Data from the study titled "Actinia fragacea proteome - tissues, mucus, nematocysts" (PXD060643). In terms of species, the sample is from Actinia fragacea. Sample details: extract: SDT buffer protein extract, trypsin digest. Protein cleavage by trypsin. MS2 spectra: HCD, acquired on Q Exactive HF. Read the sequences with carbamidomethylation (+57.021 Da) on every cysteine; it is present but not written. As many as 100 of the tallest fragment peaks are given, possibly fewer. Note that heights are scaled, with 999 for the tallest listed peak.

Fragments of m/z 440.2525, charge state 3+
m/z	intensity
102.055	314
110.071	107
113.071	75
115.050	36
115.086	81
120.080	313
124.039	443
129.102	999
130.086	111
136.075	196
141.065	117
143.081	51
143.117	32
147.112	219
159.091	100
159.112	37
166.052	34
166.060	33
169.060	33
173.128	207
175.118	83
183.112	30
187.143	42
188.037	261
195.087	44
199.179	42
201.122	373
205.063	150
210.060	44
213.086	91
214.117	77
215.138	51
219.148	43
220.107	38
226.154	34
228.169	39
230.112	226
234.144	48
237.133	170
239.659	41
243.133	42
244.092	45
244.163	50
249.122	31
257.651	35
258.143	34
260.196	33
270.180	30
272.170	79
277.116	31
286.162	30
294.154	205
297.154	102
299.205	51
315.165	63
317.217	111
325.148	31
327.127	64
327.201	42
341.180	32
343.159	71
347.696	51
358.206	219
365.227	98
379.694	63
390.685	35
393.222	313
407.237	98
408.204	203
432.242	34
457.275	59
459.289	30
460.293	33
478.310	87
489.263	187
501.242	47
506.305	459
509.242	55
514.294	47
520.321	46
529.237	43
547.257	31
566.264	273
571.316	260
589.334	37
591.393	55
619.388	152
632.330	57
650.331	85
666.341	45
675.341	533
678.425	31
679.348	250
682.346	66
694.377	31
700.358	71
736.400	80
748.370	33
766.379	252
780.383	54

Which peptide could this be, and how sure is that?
{"VHGVILEGGVKPN": 0.99}

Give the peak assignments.
102.06,imm(E)
110.07,imm(H)
115.05,y1-H2O+
213.09,y2-NH3+
214.12,int GGV
230.11,y2+
237.13,b2+
244.09,int EGG
257.65,y5++
270.18,int GVI
286.16,y6++
294.15,b3+
341.18,y3-NH3+
343.16,int EGGV
358.21,y3+
365.23,a4+
393.22,b4+
407.24,int HGVI
457.28,y4+
478.31,a5+
506.31,b5+
514.29,y5+
571.32,y6+
591.39,a6+
619.39,b6+
682.35,y7-H2O+
700.36,y7+

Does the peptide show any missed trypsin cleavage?
Zero missed sites.

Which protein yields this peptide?
Peptidase M20 domain-containing protein 2 (LOC116304721, A0A6P8IWG2, Actinia tenebrosa), residues 220 to 232.